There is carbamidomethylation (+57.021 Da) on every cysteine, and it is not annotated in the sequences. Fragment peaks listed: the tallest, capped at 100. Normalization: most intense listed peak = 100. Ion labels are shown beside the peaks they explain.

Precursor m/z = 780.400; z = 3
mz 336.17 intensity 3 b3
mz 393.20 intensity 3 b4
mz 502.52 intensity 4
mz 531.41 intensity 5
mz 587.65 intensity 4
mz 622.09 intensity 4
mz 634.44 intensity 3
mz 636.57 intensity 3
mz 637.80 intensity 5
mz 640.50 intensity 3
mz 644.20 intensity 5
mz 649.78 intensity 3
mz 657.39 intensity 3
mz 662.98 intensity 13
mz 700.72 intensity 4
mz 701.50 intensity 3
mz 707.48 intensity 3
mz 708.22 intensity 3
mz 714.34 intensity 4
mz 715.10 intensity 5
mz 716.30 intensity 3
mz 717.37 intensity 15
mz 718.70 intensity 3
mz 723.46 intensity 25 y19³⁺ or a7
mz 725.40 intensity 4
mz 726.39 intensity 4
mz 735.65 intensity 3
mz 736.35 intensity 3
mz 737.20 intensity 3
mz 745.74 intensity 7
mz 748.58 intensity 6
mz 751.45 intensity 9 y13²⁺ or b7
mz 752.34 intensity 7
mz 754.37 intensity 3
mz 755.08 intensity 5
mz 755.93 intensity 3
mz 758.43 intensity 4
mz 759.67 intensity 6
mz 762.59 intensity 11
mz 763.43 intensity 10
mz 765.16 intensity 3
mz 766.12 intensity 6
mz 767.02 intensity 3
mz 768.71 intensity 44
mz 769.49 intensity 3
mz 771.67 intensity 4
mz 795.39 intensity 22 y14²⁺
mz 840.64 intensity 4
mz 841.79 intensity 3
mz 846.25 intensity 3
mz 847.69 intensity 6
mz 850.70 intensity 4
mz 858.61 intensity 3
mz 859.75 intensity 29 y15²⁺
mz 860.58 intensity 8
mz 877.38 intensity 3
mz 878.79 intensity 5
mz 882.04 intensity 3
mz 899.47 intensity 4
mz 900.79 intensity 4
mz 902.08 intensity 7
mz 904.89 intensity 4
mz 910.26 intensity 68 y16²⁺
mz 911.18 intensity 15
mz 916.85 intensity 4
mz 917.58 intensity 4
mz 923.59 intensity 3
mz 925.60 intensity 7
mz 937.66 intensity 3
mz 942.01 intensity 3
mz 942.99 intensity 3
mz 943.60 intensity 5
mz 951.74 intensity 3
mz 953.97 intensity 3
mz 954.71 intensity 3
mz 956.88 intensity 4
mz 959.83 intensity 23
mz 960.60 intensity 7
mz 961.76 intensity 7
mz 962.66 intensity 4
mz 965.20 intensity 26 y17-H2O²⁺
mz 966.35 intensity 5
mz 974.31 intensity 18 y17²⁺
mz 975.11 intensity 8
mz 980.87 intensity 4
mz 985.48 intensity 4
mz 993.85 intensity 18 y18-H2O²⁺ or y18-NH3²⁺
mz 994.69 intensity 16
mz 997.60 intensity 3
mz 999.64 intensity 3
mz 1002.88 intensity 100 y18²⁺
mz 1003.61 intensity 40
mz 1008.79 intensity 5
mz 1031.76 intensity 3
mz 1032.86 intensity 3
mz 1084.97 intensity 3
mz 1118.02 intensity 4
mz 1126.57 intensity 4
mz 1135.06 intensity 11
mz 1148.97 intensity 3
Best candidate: DGYGQTESTLLIGFLKDTPQR
Assignment confidence: 99%
Lower-ranked matches: none found
Modifications: none
Formula: C103H163N27O35
Monoisotopic mass: 2338.1805 Da
Share of listed intensity explained: 38%
Bond coverage: 5 of 20
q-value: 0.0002
Protein: Putative long chain fatty acid-CoA ligase VraA (NWMN_2506, A0A0H3KAL4)
Protein positions: 324-344
Protein's organism: Staphylococcus aureus
Measured neutral mass: 2338.178 Da

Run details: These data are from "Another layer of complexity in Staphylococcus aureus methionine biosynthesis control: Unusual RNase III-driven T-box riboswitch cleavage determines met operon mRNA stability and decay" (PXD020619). In terms of species, the sample is from Staphylococcus aureus subsp. aureus str. Newman. The proteins were cleaved with trypsin. Peptide fragmentation: CID. Fragment tolerance: 0.5 m/z.